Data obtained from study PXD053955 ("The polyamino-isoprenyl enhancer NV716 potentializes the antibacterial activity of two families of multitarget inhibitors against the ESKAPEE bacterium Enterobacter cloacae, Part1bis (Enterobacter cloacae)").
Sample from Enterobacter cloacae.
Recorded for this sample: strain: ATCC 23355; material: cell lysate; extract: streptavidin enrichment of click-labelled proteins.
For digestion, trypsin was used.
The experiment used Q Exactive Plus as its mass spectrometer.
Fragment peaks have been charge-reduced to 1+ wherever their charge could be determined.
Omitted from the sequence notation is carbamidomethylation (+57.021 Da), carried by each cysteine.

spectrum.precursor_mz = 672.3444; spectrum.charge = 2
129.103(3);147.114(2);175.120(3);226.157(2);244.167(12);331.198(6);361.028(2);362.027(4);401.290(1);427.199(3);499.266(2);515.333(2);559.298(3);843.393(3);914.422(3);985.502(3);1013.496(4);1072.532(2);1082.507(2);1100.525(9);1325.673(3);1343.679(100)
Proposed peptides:
1. VAEREEEAVSPK [0.90]
Theoretical neutral mass: 1342.6729 Da
Error: +1.0 ppm
Intensity explained: 87%
Bonds covered: 5 of 11
Protein: Pseudouridine synthase (rluC, A0A7H8UI97)
Location: 73-84
Protein's organism: Enterobacter cloacae
Observed mass: 1342.674 Da
Order not fixed by the main ion series: V1-E7
Annotated peaks: y1-H2O (129.103); y1 (147.114); y2-H2O (226.157); y2 (244.167); y3 (331.198); b7 (843.393); b8 (914.422); a9 (985.502); b9 (1013.496); a10 (1072.532); b10-H2O (1082.507); b10 (1100.525); parent (1343.679)